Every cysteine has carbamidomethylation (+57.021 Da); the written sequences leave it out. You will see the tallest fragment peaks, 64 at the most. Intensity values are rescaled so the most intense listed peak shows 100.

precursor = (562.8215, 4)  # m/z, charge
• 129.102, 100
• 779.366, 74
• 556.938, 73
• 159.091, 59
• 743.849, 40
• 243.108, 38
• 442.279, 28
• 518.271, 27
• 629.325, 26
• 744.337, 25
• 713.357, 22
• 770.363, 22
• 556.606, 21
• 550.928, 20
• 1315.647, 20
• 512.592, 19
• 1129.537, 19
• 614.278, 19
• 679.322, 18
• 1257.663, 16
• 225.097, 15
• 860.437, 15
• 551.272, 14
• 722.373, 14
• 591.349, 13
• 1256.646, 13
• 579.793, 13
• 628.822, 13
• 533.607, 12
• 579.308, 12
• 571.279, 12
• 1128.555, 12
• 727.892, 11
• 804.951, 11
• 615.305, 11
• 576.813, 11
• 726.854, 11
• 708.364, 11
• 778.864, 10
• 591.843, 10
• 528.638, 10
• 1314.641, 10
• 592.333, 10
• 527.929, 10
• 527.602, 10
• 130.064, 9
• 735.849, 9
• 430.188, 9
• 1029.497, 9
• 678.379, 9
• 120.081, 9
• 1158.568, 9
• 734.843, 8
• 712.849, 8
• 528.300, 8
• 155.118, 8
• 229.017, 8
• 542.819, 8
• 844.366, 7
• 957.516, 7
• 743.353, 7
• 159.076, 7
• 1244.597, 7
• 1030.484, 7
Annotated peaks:
m/z 442.279: y4
m/z 591.349: y11++
m/z 727.892: b14-NH3++
m/z 804.951: y15++
m/z 542.819: y10++
Possible peptides: {"KNAVVQGLEQPHGLVVHPLRG": "60%", "something else": "40%"}
Precursor neutral mass: 2247.257 Da

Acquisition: The sample is from Homo sapiens. Sample conditions: material: frontal cortex; clinical group: Alzheimer's disease. The peptides result from digestion with Lys-N. Instrument: Orbitrap Eclipse (fragmentation by HCD).